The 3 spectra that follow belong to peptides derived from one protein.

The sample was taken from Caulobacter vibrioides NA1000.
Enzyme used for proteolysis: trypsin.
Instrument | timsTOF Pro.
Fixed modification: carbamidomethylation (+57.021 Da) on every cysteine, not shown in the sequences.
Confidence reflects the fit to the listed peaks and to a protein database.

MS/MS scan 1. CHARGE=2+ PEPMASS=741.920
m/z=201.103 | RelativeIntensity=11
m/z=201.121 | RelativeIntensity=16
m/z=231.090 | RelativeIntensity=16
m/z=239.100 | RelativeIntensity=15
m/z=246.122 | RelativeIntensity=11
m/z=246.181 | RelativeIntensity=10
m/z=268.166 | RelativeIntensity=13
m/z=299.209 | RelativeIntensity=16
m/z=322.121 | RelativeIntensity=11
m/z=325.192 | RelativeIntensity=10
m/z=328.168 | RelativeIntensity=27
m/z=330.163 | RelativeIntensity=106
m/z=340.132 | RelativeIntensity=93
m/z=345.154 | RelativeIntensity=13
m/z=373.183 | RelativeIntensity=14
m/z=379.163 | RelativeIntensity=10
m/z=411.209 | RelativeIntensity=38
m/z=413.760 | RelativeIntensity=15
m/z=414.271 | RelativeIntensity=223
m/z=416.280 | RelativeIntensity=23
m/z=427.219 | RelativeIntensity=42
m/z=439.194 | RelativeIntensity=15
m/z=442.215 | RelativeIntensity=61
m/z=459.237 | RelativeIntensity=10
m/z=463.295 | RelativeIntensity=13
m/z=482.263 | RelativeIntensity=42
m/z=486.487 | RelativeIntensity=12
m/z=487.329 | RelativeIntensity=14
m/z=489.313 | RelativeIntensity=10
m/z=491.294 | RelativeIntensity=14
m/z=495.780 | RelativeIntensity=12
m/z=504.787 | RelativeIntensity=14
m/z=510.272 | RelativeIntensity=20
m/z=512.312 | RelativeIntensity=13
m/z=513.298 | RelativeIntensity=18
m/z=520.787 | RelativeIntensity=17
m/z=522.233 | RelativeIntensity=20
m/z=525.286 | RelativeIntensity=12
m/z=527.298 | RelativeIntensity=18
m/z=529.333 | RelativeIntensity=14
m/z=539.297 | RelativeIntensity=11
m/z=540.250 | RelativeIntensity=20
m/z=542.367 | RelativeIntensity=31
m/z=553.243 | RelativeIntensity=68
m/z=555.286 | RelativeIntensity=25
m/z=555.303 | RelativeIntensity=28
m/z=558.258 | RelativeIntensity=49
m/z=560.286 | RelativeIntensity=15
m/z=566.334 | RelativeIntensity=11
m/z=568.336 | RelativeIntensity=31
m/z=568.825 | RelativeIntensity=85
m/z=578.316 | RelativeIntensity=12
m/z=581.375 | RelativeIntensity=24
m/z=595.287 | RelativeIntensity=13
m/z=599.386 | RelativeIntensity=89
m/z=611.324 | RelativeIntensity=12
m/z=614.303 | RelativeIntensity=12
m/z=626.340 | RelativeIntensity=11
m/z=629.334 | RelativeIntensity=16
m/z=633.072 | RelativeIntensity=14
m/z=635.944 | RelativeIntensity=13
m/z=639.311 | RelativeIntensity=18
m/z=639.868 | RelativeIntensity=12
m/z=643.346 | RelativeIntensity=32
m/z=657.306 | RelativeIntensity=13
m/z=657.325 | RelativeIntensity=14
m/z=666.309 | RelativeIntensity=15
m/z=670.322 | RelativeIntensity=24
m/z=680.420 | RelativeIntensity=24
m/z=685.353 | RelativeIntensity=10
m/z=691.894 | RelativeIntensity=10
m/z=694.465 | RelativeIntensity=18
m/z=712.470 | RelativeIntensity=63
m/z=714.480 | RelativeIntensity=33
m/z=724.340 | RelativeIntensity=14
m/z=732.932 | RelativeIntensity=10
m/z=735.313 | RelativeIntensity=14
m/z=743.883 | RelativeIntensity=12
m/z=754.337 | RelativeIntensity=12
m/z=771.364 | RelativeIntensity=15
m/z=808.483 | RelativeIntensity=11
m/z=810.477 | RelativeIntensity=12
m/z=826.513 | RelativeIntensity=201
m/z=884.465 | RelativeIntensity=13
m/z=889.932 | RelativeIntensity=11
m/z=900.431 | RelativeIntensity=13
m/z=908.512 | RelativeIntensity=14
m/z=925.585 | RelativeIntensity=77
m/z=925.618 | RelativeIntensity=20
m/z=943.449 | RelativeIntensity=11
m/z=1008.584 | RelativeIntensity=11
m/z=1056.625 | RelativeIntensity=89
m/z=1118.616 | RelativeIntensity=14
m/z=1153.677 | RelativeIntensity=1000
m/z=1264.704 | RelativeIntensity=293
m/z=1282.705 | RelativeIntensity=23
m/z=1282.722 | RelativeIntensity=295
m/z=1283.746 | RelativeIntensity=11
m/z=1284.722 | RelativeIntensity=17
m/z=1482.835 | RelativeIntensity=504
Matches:
1. TVEPMVNLGKPAVK: firm
Peaks accounted for:
m/z 246.181: y2
m/z 414.271: y4
m/z 542.367: y5
m/z 599.386: y6
m/z 712.470: y7
m/z 826.513: y8
m/z 413.760: y8²⁺
m/z 925.585: y9
m/z 463.295: y9²⁺
m/z 1056.625: y10
m/z 1153.677: y11
m/z 1282.722: y12
m/z 201.121: b2
m/z 330.163: b3
m/z 427.219: b4
m/z 558.258: b5
m/z 657.325: b6
m/z 771.364: b7
m/z 884.465: b8
m/z 299.209: y3-H2O
m/z 568.825: y11-NH3²⁺
m/z 1264.704: y12-H2O
m/z 540.250: b5-H2O
m/z 639.311: b6-H2O
m/z 754.337: b7-NH3
m/z 629.334: a6
m/z 1482.835: prec
m/z 268.166: int. PAV
m/z 328.168: int. PMV
m/z 442.215: int. PMVN

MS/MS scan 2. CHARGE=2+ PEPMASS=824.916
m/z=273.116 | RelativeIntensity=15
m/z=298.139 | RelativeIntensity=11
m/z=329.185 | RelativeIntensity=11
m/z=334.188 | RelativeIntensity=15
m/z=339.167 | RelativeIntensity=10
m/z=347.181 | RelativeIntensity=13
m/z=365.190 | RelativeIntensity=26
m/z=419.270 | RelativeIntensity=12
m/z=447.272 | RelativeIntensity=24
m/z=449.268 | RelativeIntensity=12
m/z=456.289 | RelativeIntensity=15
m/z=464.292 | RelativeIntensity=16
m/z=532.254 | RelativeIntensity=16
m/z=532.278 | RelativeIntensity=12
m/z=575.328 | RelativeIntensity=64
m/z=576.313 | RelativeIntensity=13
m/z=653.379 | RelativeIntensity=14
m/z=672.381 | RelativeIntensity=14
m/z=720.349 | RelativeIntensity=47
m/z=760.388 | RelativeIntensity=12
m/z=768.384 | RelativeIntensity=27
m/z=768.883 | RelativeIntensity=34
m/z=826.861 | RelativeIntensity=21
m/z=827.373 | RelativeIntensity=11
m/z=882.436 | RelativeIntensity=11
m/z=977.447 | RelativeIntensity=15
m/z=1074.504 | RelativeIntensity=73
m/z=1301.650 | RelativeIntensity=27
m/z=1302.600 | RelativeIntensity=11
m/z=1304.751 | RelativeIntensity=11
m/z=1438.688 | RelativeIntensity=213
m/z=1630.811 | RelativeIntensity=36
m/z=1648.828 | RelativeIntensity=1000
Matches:
1. IPHVQPGVSSDELDR: firm
Peaks accounted for:
m/z 532.278: y4
m/z 977.447: y9
m/z 1074.504: y10
m/z 1301.650: y12
m/z 1438.688: y13
m/z 768.384: y14²⁺
m/z 447.272: b4
m/z 575.328: b5
m/z 672.381: b6
m/z 273.116: y2-NH3
m/z 1648.828: prec
m/z 334.188: int. PHV
m/z 365.190: int. HVQ
m/z 768.883: y14²⁺ iso1

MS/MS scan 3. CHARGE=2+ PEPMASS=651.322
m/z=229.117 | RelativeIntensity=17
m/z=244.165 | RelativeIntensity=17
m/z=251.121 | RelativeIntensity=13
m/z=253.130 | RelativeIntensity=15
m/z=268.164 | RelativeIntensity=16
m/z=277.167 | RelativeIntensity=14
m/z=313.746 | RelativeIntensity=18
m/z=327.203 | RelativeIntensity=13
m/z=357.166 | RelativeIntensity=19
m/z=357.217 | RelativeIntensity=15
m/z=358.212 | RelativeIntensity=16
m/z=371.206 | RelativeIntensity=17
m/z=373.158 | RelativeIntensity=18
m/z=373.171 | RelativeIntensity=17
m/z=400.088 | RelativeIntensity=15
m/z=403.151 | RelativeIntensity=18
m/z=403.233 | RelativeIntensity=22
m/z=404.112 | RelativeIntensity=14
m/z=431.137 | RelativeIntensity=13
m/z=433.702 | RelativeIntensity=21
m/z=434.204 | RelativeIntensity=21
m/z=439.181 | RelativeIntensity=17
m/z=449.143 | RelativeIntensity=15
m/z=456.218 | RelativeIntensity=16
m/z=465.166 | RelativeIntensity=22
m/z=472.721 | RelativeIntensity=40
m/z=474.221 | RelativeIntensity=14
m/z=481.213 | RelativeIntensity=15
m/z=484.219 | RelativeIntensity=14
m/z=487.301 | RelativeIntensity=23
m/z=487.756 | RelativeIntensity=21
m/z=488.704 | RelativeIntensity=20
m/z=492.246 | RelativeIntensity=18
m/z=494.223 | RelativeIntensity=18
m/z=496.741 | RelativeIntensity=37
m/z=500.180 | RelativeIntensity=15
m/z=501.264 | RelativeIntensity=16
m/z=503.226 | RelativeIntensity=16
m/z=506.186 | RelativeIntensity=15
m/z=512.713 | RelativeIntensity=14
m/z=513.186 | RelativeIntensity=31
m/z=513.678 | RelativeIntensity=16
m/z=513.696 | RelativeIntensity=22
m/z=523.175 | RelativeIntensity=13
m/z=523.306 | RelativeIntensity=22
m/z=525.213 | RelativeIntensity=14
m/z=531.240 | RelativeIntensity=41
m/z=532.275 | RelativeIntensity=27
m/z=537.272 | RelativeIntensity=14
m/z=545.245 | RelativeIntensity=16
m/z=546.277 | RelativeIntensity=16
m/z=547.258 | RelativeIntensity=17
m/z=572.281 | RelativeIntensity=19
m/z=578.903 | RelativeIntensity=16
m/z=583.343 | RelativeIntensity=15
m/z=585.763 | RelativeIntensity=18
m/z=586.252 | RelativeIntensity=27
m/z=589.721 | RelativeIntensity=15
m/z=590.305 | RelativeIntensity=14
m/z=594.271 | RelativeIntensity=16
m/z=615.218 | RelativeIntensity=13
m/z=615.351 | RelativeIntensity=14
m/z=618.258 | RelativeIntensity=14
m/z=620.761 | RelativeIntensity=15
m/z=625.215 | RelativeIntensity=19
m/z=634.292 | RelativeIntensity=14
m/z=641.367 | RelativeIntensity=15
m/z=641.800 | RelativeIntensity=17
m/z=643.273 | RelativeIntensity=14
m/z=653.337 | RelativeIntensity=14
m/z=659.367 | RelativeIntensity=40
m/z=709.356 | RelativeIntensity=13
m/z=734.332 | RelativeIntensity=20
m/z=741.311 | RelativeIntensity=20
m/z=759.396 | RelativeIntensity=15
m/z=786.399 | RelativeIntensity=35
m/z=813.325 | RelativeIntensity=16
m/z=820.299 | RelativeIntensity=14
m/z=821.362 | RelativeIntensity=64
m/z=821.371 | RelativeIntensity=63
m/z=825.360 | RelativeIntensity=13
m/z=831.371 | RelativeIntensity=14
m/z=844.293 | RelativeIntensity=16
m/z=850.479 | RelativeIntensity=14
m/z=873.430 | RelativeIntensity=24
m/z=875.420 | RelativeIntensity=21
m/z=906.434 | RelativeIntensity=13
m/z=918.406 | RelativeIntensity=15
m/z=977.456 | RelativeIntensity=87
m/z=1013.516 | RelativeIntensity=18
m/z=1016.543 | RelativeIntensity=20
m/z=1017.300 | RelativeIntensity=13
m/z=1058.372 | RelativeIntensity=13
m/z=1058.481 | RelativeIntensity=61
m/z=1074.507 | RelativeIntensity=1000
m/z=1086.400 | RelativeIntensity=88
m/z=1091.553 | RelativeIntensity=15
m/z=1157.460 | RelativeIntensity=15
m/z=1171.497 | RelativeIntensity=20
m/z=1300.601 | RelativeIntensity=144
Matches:
1. VQPGVSSDELDR: good
Peaks accounted for:
m/z 403.233: y3
m/z 532.275: y4
m/z 734.332: y6
m/z 821.362: y7
m/z 977.456: y9
m/z 1074.507: y10

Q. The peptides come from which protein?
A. Methionine aminopeptidase (map, A0A0H3C9X3).

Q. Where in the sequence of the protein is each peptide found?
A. IPHVQPGVSSDELDR (44-58), VQPGVSSDELDR (47-58), TVEPMVNLGKPAVK (215-228).

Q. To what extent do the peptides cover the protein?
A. 29 of 276 residues covered (11%).